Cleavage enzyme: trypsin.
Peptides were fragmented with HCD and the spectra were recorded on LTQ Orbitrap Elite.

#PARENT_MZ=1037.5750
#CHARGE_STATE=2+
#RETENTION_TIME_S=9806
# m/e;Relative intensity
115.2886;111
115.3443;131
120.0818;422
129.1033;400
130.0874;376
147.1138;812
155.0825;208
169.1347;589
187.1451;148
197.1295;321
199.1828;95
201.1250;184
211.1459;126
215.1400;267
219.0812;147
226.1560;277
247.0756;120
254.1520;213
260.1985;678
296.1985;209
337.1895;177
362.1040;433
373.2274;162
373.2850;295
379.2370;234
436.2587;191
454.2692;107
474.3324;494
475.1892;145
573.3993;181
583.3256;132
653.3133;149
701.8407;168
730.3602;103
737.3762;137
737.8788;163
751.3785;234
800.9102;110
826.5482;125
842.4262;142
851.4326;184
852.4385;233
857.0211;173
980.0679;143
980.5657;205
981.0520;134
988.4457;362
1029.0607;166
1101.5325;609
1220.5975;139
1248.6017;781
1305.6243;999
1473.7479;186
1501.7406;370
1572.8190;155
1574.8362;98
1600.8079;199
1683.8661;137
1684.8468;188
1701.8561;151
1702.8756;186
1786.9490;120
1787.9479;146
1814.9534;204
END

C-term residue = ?
Residue: lysine (K).

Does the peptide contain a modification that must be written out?
None to report.

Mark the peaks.
147.1138 = y1 +K, 260.1985 = y2 +I, 373.2850 = y3 +L, 474.3324 = y4 +T, 573.3993 = y5 +V, 826.5482 = y8 +GPV, 857.0211 = y15(2+), 980.0679 = y17(2+) +MD, 247.0756 = b2 +DM, 362.1040 = b3 +D, 475.1892 = b4 +I, 730.3602 = b6 +VR, 988.4457 = b8 +EE, 1101.5325 = b9 +I, 1248.6017 = b10 +F, 1305.6243 = b11 +G, 653.3133 = b11(2+), 701.8407 = b12(2+) +P, 1501.7406 = b13 +V, 751.3785 = b13(2+), 1600.8079 = b14 +V, 800.9102 = b14(2+), 1701.8561 = b15 +T, 851.4326 = b15(2+), 1814.9534 = b16 +L, 129.1033 = y1-H2O, 130.0874 = y1-NH3, 1683.8661 = b15-H2O, 1684.8468 = b15-NH3, 842.4262 = b15-H2O(2+), 219.0812 = a2, 1473.7479 = a13, 1572.8190 = a14, 1786.9490 = a16, 1029.0607 = prec-NH3(2+), 155.0825 = internal GP, 169.1347 = internal PV-CO, 187.1451 = internal TL-CO, 197.1295 = internal PV, 201.1250 = internal VT, 215.1400 = internal TL, 254.1520 = internal GPV, 296.1985 = internal PVV, 120.0818 = immonium F, 980.5657 = y17(2+)+i, 1787.9479 = a16+i

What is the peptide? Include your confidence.
* DMDIVREEIFGPVVTLIK	very high

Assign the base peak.
m/z 1305.6243 is due to b11, that is, the first 11 residues (DMDIVREEIFG), charge 1+.

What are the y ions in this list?
y1, y2, y3, y4, y5, y8, y15 and y17.

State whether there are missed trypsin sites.
The number of missed sites is 1: after R6.